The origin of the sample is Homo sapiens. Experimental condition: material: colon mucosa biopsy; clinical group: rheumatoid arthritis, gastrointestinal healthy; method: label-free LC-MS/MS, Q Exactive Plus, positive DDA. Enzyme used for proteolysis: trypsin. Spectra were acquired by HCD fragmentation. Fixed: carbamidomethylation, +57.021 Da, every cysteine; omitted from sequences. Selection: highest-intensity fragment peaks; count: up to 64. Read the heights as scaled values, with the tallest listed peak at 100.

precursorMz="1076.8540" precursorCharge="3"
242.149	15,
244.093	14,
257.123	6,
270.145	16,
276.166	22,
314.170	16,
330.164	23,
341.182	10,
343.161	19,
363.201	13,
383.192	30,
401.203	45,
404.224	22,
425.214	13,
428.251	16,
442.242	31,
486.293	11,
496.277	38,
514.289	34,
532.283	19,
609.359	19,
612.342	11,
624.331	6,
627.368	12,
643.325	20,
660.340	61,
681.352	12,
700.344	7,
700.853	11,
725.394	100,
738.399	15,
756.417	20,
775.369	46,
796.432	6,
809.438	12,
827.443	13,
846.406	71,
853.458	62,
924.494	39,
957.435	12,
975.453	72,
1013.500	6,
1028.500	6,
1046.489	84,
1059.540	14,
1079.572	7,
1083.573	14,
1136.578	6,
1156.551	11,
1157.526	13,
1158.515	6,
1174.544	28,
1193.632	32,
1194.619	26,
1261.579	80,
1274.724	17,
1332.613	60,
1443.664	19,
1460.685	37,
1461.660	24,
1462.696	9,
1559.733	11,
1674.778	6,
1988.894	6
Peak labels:
276.17 y2
404.22 y3
532.28 y4
660.34 y5
775.37 y6
846.41 y7
975.45 y8
1046.49 y9
1174.54 y10
1261.58 y11
1332.61 y12
1460.69 y13
1559.73 y14
1674.78 y15
1988.89 y18
330.16 b3
401.20 b4
514.29 b5
627.37 b6
756.42 b7
827.44 b8
1083.57 b11
643.33 y5-NH3
957.44 y8-H2O
1156.55 y10-H2O
1157.53 y10-NH3
1443.66 y13-NH3
383.19 b4-H2O
496.28 b5-H2O
609.36 b6-H2O
738.40 b7-H2O
809.44 b8-H2O
486.29 a5
244.09 int(QD)
257.12 int(QQ)
314.17 int(IEA)
343.16 int(QDV)
ID: SIEALLEAGQAR(cit)DAQDVQASQAEADQQQTR [0.98]
Theoretical neutral mass: 3227.5291 Da | Intensity explained: 67% | Bond coverage: 22 of 29 | Taxon: Homo sapiens | Measured neutral mass: 3227.540 Da